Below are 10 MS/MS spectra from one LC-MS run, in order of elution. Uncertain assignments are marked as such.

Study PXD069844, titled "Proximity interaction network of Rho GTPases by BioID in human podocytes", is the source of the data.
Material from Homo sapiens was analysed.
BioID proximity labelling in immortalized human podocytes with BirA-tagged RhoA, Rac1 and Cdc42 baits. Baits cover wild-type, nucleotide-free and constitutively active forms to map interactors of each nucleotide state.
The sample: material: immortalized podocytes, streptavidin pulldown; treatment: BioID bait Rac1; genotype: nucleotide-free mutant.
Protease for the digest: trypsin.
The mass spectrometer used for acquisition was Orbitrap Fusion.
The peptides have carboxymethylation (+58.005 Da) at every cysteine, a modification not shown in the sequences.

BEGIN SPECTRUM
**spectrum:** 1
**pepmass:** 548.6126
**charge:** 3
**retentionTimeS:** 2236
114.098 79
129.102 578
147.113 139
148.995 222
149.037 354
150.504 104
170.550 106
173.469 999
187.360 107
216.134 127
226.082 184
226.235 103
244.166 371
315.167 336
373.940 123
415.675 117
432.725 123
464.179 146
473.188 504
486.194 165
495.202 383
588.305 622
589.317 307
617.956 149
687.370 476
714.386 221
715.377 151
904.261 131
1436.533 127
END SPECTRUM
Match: KSAVEAQNEVTENPK - 90%
Chemical formula: C68H114N20O27
Explained intensity: 34%
Source protein: Leucine-rich repeat flightless-interacting protein 1 (LRRFIP1, Q32MZ4)
Position in protein: 617-631
Peak annotations:
588.31,y5
129.10,y1-H2O
687.37,y6
244.17,y2
714.39,b7
147.11,y1
216.13,b2

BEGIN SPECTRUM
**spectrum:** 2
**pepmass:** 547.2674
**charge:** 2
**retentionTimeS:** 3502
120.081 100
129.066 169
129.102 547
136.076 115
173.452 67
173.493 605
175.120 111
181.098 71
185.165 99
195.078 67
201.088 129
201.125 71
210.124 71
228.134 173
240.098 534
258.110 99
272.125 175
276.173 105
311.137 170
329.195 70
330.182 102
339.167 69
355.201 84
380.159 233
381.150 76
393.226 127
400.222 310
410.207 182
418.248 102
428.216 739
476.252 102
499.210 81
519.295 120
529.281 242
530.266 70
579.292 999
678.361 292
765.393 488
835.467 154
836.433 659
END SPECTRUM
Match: EQASVGEAFR - 99%
Chemical formula: C46H72N14O17
Explained intensity: 44%
Source protein: Limbin (EVC2, Q86UK5)
Position in protein: 689-698
Peak annotations:
579.29,y5
836.43,y8
240.10,b2-H2O
765.39,y7
678.36,y6
410.21,y8-NH3(2+)
311.14,b3-H2O
201.09,int EA
393.23,y3
175.12,y1
120.08,imm(F)
258.11,b2

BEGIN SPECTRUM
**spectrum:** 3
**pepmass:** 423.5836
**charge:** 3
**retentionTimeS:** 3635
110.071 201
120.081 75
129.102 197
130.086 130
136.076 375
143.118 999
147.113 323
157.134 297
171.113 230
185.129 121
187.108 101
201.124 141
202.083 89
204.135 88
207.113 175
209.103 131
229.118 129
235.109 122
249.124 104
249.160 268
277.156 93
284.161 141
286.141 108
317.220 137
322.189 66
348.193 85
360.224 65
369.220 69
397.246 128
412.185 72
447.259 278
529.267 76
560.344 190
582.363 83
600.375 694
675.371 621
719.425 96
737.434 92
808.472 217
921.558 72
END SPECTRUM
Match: ILPHLYLGSQK - 85%; or anything else - 15%
Chemical formula: C60H97N15O15
Explained intensity: 24%
Source protein: Dual specificity protein phosphatase 8 (DUSP8, Q13202)
Position in protein: 164-174
Peak annotations:
136.08,imm(Y)
147.11,y1
447.26,int LYLG
110.07,imm(H)
129.10,y1-H2O
130.09,y1-NH3
719.43,b6-H2O
737.43,b6
348.19,y6(2+)
369.22,b6(2+)

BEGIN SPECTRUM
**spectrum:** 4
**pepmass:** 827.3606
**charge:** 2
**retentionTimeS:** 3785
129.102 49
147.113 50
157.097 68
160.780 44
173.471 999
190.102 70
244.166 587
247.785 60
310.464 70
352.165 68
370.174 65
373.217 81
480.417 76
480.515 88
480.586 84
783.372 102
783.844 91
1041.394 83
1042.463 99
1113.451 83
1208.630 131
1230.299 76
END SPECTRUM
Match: SPGGAGGGASGDGGFYDPK - 90%
Chemical formula: C70H100N20O27
Explained intensity: 38%
Source protein: Isoform Alpha of Nectin-2 (NECTIN2, Q92692-2)
Position in protein: 393-411
Peak annotations:
244.17,y2
783.37,y7
1042.46,y10
783.84,y18(2+)
352.17,b5-H2O
157.10,a2
370.17,b5
147.11,y1
129.10,y1-H2O

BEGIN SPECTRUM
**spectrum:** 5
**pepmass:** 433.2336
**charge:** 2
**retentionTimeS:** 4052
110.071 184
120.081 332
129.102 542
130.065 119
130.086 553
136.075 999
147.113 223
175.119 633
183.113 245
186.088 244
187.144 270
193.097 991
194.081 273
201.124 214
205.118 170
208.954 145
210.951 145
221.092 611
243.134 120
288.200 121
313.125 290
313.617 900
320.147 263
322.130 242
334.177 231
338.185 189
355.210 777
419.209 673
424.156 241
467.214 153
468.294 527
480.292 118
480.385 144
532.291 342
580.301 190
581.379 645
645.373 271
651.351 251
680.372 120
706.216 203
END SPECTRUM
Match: GYLLPM[Oxidation]R - 90%
Chemical formula: C39H64N10O10S
Explained intensity: 48%
Source protein: Synaptotagmin-like protein 4 (SYTL4, Q96C24)
Position in protein: 553-559
Peak annotations:
136.08,imm(Y)
193.10,a2
355.21,y3-CH4SO
419.21,y3
581.38,y5-CH4SO
175.12,y1
221.09,b2
468.29,y4-CH4SO
532.29,y4
645.37,y5
334.18,b3

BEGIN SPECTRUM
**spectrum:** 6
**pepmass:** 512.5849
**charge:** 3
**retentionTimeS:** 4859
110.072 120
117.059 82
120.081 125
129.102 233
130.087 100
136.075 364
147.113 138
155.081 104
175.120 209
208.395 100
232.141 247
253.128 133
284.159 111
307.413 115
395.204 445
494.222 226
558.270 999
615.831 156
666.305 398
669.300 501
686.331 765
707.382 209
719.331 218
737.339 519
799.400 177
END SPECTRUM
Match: HTWSPGALQYYGR - 99%
Chemical formula: C71H98N20O19
Explained intensity: 75%
Source protein: Synaptojanin-2 (SYNJ2, O15056)
Position in protein: 835-847
Peak annotations:
558.27,y4
686.33,y5
737.34,b7
669.30,y5-NH3
395.20,y3
666.31,b6
136.08,imm(Y)
232.14,y2
494.22,b4-H2O
719.33,b7-H2O
175.12,y1
110.07,imm(H)
155.08,int PG

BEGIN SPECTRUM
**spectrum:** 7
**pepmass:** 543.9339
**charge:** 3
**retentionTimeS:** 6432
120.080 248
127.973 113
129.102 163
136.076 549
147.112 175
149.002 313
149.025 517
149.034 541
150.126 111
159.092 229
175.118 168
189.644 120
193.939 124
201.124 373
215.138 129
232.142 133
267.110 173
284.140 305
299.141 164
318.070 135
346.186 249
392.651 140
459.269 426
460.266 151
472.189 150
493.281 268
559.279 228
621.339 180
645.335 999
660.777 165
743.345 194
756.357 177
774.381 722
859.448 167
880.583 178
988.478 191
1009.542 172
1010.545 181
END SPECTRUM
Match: LQEEGWLEGELNGR - 99%
Chemical formula: C70H108N20O25
Explained intensity: 32%
Source protein: CD2-associated protein (CD2AP, Q9Y5K6)
Position in protein: 32-45
Peak annotations:
645.34,y6
774.38,y7
459.27,y4
346.19,y3
159.09,imm(W)
743.35,b6
175.12,y1
232.14,y2

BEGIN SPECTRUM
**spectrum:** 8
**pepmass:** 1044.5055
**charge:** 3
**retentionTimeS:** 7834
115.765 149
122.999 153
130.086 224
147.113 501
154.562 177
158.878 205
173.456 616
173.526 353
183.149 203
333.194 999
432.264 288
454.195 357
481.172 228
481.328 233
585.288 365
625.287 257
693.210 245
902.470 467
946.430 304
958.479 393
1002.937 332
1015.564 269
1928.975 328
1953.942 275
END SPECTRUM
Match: EAAAELESGSIASPLGSTDESNLNQDLVWK - 60%; or anything else - 40%
Peak annotations:
333.19,y2
147.11,y1
902.47,y7
958.48,y17(2+)
585.29,b6
454.20,b5-H2O
432.26,y3
1015.56,y8
130.09,y1-NH3

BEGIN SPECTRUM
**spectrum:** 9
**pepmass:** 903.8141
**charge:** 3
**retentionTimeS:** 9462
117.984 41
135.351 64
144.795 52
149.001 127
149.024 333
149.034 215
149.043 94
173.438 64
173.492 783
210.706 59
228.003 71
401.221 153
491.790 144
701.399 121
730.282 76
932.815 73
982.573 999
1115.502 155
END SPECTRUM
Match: LQCENVQEIPVFGIVPAIIQTPSR - 60%; or anything else - 40%
Peak annotations:
982.57,y9
1115.50,b9
401.22,int PVFG
491.79,y9(2+)
701.40,y6

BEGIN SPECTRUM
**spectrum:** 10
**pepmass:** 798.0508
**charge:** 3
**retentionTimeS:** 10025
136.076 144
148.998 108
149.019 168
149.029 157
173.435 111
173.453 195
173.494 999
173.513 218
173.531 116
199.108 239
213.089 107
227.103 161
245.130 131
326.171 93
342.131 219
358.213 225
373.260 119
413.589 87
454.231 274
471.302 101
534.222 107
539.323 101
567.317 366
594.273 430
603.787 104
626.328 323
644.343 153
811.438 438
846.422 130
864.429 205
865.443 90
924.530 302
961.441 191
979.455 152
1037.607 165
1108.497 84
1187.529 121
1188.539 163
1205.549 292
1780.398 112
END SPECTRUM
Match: IFPLMLSKNCPDKFSFSACK - 60%; or anything else - 40%
Peak annotations:
594.27,y10(2+)
358.21,b3
961.44,y16(2+)
1188.54,y10 13C
1187.53,y10
471.30,b4